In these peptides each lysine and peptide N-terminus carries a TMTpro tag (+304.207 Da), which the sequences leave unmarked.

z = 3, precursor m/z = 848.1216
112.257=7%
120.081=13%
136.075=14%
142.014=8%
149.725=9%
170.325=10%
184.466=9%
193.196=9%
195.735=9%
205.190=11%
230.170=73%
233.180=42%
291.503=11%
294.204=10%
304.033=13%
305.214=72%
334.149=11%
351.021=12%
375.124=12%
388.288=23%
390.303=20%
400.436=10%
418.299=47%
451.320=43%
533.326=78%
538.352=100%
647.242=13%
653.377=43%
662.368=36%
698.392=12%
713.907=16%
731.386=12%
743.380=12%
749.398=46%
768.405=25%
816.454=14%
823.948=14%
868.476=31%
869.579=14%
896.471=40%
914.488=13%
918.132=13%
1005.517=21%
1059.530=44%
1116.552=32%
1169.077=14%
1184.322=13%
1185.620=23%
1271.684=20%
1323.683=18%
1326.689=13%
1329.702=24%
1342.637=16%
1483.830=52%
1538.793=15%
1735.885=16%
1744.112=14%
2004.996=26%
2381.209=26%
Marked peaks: 451.320 is y1 +K, 538.352 is y2 +S, 653.377 is y3 +D, 768.405 is y4 +D, 713.907 is y7(2+) +PEK, 1483.830 is y8 +G, 823.948 is y9(2+) +Y, 1005.517 is y12(2+) +ESF, 418.299 is b1 +L, 533.326 is b2 +D, 662.368 is b3 +E, 749.398 is b4 +S, 896.471 is b5 +F, 1059.530 is b6 +Y, 1116.552 is b7 +G, 1342.637 is b9 +PE, 2004.996 is b12 +KDD, 731.386 is b4-18, 390.303 is a1, 868.476 is a5, 1271.684 is parent(2+), 120.081 is F immonium, 136.075 is Y immonium, 305.214 is cleaved tag
Putative IDs:
#1 LDESFYGPEKDDSK	almost certain, 99%
Modifications: only the fixed ones
Error: +0.4 ppm
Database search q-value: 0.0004
Protein: Cardiomyopathy-associated protein 5 (Cmya5, Q70KF4)
Order taken from the database: P8-E9

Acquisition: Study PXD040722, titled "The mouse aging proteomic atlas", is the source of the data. Sample origin: Mus musculus. Conditions of this sample: strain: C57BL/6J; genotype: wild type; mixed in run: ages 6, 15, 24 and 30 months. Peptides were produced with trypsin as the protease. Measurements were performed with Orbitrap Fusion Lumos as the instrument.